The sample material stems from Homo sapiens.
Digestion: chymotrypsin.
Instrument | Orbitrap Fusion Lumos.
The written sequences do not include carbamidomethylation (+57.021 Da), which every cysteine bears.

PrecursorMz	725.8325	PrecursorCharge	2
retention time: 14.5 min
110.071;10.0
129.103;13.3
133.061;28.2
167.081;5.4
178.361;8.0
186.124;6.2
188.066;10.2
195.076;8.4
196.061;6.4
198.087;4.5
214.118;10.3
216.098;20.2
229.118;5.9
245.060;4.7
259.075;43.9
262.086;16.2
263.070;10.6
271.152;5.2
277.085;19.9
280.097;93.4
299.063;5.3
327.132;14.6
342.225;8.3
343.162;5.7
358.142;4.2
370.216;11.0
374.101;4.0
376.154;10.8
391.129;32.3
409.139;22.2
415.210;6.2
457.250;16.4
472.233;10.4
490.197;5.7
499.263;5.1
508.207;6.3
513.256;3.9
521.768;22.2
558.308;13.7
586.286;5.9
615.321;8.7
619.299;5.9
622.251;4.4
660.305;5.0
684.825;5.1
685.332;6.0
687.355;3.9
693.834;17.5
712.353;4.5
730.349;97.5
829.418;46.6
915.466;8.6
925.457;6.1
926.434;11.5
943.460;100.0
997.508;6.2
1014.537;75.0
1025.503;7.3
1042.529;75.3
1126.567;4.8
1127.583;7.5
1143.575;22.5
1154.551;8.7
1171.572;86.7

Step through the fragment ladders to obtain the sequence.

With a charge of 2+, the precursor at m/z 725.8325 amounts to 1449.650 Da as a neutral molecule.

From a start of water plus a proton (19.018), the y ions read from the C-terminal end:
y1 133.061: +114.043 = N
y2 280.097: +147.036 = M(+15.99)
y3 409.139: +129.042 = E
y4 508.207: +99.068 = V
y5 622.251: +114.044 = N
From the final y ion to the whole peptide (MH+): 828.41 = an unassigned stretch

b series, read from the N-terminus, beginning at a proton (1.007):
b2 271.152: +270.145 = a gap that could be N + R
b3 370.216: +99.064 = V
b4 457.250: +87.034 = S
b6 615.321: +158.071 = a gap that could be A + S, or G + T
b7 730.349: +115.028 = D
b8 829.418: +99.069 = V
b9 943.460: +114.042 = N
b10 1042.529: +99.069 = V
b11 1171.572: +129.043 = E
Step from the last b ion to MH+ less water: 261.08 = a gap that could be C(+57.02) + T, or M(+15.99) + N

The steps fix [270.145 Da]VS[158.071 Da]DVNVEM(+15.99)N, where a mass stands for residues that they leave open.

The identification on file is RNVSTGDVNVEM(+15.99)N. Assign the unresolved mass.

- RN: calculated 270.144, observed 270.145
- TG: calculated 158.069, observed 158.071
Calculated mass 1449.652 Da; observed 1449.650 Da.

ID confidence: very high, 99%
Annotated peaks:
y1	133.061
internal NV-CO	186.124
internal NV	214.118
y2-CH4SO	216.098
internal VE	229.118
internal EM(+15.99)-H2O	259.075
y2-H2O	262.086
y2-NH3	263.070
b2	271.152
internal EM(+15.99)	277.085
y2	280.097
a3	342.225
internal NVE	343.162
internal VEM(+15.99)-H2O	358.142
b3	370.216
internal VEM(+15.99)	376.154
y3-H2O	391.129
y3	409.139
b8++	415.210
b4	457.250
b9++	472.233
y4-H2O	490.197
y4	508.207
b10-NH3++	513.256
b10++	521.768
b11++	586.286
b6	615.321
y5	622.251
prec-CH4SO++	693.834
b7	730.349
b8	829.418
a9	915.466
b9-H2O	925.457
b9-NH3	926.434
b9	943.460
a10	1014.537
b10-NH3	1025.503
b10	1042.529
a11	1143.575
b11-NH3	1154.551
b11	1171.572